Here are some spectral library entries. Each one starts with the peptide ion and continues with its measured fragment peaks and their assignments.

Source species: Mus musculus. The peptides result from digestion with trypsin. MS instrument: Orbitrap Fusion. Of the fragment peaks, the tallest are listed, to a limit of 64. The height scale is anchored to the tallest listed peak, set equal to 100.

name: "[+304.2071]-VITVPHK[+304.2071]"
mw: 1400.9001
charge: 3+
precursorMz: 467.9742
mass: [451.321,404.284,517.369,294.694,618.417,600.406,235.120,685.433,588.380,305.215,376.289,110.072,717.486,574.390,207.125,343.221,166.061,181.545,136.076,388.289,699.474,689.490,230.171,300.707,574.426,156.077,285.688,673.460,528.310,299.687,638.147,524.297,705.210,433.258,522.299,770.345,489.375,503.316,206.750,173.743,249.122,161.187,206.260,455.483,228.162,245.648,218.163,283.043,400.210,175.119,238.046,240.114,154.532,149.194,160.064,162.719,144.908,119.450,156.374]
rel_int: [100,94,82,73,68,50,39,38,34,28,22,17,16,16,15,15,14,12,11,11,11,10,9,8,8,8,7,6,6,6,6,6,5,5,5,5,5,5,5,5,5,4,4,4,4,4,4,4,4,4,4,4,3,3,3,3,3,3,3]
ann: ["y1","b1","b2","y2++","b3","b3-H2O","PH internal","y3","y2","whole tag","a1","H immonium","b4",null,"PH-CO internal","y3++",null,null,null,null,"b4-H2O","a4",null,null,null,null,null,null,null,null,null,null,null,null,null,null,"a2",null,null,null,null,null,null,null,null,null,null,null,null,null,null,null,null,null,null,null,null,null,null]
P(correct): 98%

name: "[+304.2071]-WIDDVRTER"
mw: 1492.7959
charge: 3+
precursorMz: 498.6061
mass: [330.694,175.120,159.092,405.211,491.296,305.216,1185.733,1175.699,589.402,544.286,1179.723,388.290,504.280,834.435,986.494,643.355,1183.733,1173.697,873.410,1181.730,463.301,239.151,262.152,806.403,304.163,1171.700,158.093,388.208,181.544,230.171,486.269,670.430,660.381,668.845,502.264,416.263,667.922,667.840,667.422,758.382,322.181,187.108,112.087,1207.719,244.108,461.307,458.274,600.348,719.370,475.340,830.403,232.154,719.409,425.805,666.921,1177.721,116.071,670.350,539.861,242.102,115.087,757.461,667.339,605.329]
rel_int: [100,40,16,16,15,14,13,13,13,13,13,13,12,11,11,10,10,10,9,9,9,8,8,8,8,7,7,7,7,7,7,6,6,6,6,5,5,5,5,5,5,5,5,5,5,4,4,4,4,4,4,4,4,4,3,3,3,3,3,3,3,3,3,3]
ann: ["y5++","y1","W immonium","y3","b1","whole tag",null,null,null,"y4-NH3",null,null,null,"b4","y8-NH3","y5-NH3",null,null,"y7-NH3",null,"a1",null,null,null,"y2",null,"y1-NH3","y6++",null,null,"VRTE internal",null,"y5",null,"y8++",null,null,null,null,"y6-NH3","y5-NH3++",null,"R-NH3 immonium",null,null,null,null,null,null,null,null,null,"b3",null,null,null,null,null,null,null,null,null,null,null]
P(correct): 99%

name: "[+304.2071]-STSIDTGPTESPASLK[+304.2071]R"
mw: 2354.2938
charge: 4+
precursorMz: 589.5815
mass: [580.328,562.318,695.408,646.881,531.835,181.544,596.357,808.439,488.319,392.248,693.413,475.286,493.296,552.334,724.420,305.216,665.416,723.918,651.873,975.628,175.119,171.113,675.403,272.656,1235.692,228.099,1230.668,774.440,1233.691,587.350,199.072,256.130,909.482,831.954,1229.675,229.119,230.171,1062.658,958.609,328.151,1290.699,199.108,388.288,233.181,201.123,550.896,393.269,1327.652,642.916,903.521,718.275,238.120,578.322,1228.674,536.303,771.073,395.718,217.082,529.146,352.301,265.746,226.665,284.523,341.263]
rel_int: [100,45,41,36,31,31,29,27,23,22,17,14,14,13,12,12,12,12,11,11,10,9,8,8,8,8,8,7,7,7,7,7,6,6,6,6,6,6,6,5,5,5,5,5,5,5,5,5,5,5,5,5,4,4,4,4,4,4,4,4,4,4,4,4]
ann: ["b3","b3-H2O","y10++","y9++","y7++",null,"y8++","b5","y6++","b1","b4","b2-H2O","b2","a3","y11++ iso1","whole tag","a4","y11++",null,"y6","y1","PT-CO internal","b4-H2O",null,null,null,null,"y12++",null,"y8-H2O++","DT-H2O internal","TGP internal","b6","y13++",null,"ID internal",null,"y7","y6-NH3","PTE internal",null,"PT internal",null,null,"SI internal",null,null,null,null,null,null,"TGP-H2O internal",null,null,null,null,null,"DT internal",null,null,null,null,null,null]
P(correct): 99%

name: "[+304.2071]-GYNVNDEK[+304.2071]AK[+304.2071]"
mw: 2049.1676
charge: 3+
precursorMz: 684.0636
mass: [639.344,451.321,230.171,967.483,1729.910,305.216,947.029,522.359,945.528,1740.932,1735.931,948.534,1096.524,945.024,1731.918,388.289,362.237,1305.286,885.690,1738.936,1471.942,950.459,525.301,1305.425,1285.629,940.301,456.698,891.216,394.023,955.359,233.181,579.320,391.901,677.433,211.362,312.381,429.322,913.598,188.504,232.177,214.861,572.384,219.099,273.568,251.563,232.566,220.508,146.445,124.939,121.324,121.293]
rel_int: [100,99,92,92,71,64,61,52,49,48,42,40,37,37,36,34,33,33,32,30,30,30,30,29,29,28,28,28,27,27,27,27,27,26,26,25,25,25,24,24,24,23,23,23,22,22,22,21,17,16,16]
ann: ["b3","y1",null,"b6",null,"whole tag",null,"y2",null,null,null,null,"b7",null,null,null,"b1",null,null,null,null,"b6-NH3","b2",null,null,null,null,null,null,null,null,null,null,null,null,null,null,null,null,null,null,null,null,null,null,null,null,null,null,null,null]
P(correct): 99%

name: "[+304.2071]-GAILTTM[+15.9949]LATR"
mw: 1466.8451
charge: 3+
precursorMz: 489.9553
mass: [433.275,546.359,149.186,745.423,644.375,460.289,543.327,347.205,175.119,659.444,405.279,362.237,709.401,518.365,149.166,149.191,149.200,149.171,259.141,149.195,432.271,607.327,149.175,809.421,858.509,149.161,149.210,197.129,149.157,149.205,276.168,840.497,701.396,322.691,149.233,387.205,233.133,149.219,512.587,149.223,149.147,545.356,708.375,167.082,152.978,499.688,330.178,149.152,1141.072,232.099,257.872,263.123,290.934,341.295,149.256,149.228,169.907,158.093,159.189,149.124,165.906,125.733,156.305,141.742]
rel_int: [100,99,32,30,28,28,23,21,20,19,19,17,14,13,12,12,12,10,10,9,9,8,8,8,8,7,7,6,6,6,6,6,5,5,5,4,4,4,4,4,4,4,4,4,4,4,4,4,4,4,4,3,3,3,3,3,3,3,3,3,3,3,3,3]
ann: ["b2","b3",null,"y7-CH4SO","y6-CH4SO","y4","y5-CH4SO","y3","y1","b4","a2","b1",null,"a3",null,null,null,null,"y2-NH3",null,null,"y5",null,"y7","y8-CH4SO",null,null,null,null,null,"y2",null,null,null,null,null,null,null,null,null,null,null,"y6",null,null,null,"y3-NH3",null,null,null,null,null,null,null,null,null,null,"y1-NH3",null,null,null,null,null,null]
P(correct): 99%